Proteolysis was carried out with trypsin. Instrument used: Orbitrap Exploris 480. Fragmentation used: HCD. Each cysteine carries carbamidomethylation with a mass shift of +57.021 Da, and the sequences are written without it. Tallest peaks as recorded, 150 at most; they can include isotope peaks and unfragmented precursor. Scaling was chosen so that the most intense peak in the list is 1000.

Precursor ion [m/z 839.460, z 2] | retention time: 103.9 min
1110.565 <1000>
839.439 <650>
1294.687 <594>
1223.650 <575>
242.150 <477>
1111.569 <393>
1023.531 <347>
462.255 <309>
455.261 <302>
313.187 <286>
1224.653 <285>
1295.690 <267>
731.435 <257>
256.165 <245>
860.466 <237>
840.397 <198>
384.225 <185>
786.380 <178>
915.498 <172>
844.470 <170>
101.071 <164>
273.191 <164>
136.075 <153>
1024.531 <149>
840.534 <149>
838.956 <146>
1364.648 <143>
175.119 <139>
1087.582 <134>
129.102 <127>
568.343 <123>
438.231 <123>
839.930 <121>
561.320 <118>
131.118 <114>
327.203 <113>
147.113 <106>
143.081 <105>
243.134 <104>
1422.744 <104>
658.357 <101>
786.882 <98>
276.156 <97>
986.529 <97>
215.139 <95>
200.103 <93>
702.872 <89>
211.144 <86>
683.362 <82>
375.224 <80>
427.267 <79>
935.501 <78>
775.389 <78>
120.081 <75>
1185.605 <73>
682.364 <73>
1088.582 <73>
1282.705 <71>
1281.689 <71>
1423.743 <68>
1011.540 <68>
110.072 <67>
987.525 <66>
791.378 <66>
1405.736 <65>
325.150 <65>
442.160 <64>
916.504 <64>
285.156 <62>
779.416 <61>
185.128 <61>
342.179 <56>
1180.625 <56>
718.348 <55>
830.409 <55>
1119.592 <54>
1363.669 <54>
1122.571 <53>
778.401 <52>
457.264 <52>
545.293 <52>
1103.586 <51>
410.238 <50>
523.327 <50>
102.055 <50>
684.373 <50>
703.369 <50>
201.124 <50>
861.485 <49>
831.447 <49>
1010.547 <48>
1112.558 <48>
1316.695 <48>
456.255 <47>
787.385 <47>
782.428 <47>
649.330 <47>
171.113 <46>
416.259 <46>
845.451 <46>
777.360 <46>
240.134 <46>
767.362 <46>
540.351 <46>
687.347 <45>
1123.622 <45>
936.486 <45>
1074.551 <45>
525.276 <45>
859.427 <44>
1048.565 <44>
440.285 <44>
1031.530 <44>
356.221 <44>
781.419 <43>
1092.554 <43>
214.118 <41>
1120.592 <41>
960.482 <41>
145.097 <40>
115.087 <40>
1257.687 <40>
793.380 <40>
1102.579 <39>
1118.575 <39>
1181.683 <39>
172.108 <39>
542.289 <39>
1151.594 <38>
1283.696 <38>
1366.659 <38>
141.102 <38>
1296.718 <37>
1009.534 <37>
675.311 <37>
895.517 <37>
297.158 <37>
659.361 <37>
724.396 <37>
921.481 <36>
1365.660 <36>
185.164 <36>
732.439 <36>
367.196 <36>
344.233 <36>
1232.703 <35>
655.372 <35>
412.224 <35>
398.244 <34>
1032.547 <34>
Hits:
1. AALQALSYEGLVSVEK [99%]
Modified residues: none; Formula: C75H124N18O25; Bond coverage: 13 of 15; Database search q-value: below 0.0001
Peak identities: y10 at 1110.565, y12 at 1294.687, y11 at 1223.650, LQ internal at 242.150, y10 M+1 at 1111.569, y9 at 1023.531, y4 at 462.255, b5 at 455.261, ALQ internal at 313.187, y11 M+1 at 1224.653, y12 M+1 at 1295.690, y7 at 731.435, b3 at 256.165, y8 at 860.466, b4 at 384.225, imm Q at 101.071, imm Y at 136.075, y9 M+1 at 1024.531, y1-H2O at 129.102, b6 at 568.343, b5-NH3 at 438.231, y5 at 561.320, y1 at 147.113, b2 at 143.081, y13 at 1422.744, y2 at 276.156, QA internal at 200.103, y13-H2O 2+ at 702.872, y3 at 375.224, a5 at 427.267, y13 M+1 at 1423.743, y13-NH3 at 1405.736, AL internal at 185.128, imm E at 102.055, y13-H2O 2+ M+1 at 703.369, LS internal at 201.124, GL internal at 171.113, a6 at 540.351, y10-H2O at 1092.554, a2 at 115.087, QA-CO internal at 172.108, y7 M+1 at 732.439, b4-NH3 at 367.196, b7 at 655.372